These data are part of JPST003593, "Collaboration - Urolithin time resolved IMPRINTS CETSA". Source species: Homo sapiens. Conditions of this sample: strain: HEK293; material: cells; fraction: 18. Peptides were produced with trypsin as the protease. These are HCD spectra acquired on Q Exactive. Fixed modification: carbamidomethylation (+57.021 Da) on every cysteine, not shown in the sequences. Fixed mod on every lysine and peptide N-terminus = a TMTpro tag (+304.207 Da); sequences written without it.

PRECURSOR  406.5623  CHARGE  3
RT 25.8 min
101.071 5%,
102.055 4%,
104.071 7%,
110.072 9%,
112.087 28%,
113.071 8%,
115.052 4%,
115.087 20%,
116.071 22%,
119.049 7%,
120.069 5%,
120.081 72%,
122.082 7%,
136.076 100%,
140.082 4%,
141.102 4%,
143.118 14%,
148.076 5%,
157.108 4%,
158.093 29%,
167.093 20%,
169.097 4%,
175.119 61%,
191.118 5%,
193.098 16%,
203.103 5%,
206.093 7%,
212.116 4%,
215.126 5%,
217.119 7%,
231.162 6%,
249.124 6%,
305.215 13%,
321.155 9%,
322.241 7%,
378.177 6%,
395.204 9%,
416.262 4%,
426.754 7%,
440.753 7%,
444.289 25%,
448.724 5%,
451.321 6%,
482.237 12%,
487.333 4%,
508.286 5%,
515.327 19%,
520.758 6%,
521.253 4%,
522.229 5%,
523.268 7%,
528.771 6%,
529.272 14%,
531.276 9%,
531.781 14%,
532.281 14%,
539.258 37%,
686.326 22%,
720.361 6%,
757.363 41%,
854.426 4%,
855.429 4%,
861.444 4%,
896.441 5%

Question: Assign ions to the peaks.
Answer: 175.119 y(1), 395.204 y(3), 482.237 y(4), 539.258 y(5), 686.326 y(6), 757.363 y(7), 231.162 b(1)++, 440.753 b(6)++, 157.108 y(1)-H2O, 158.093 y(1)-NH3, 321.155 y(2)-NH3, 378.177 y(3)-NH3, 522.229 y(5)-NH3, 515.327 b(2)-NH3, 112.087 imm(R-NH3), 120.081 imm(F), 136.076 imm(Y), 305.215 cleaved tag

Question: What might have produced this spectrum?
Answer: {"RAFGSGYR": "very high, 99%"}

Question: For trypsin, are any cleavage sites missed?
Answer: 1, namely after R1.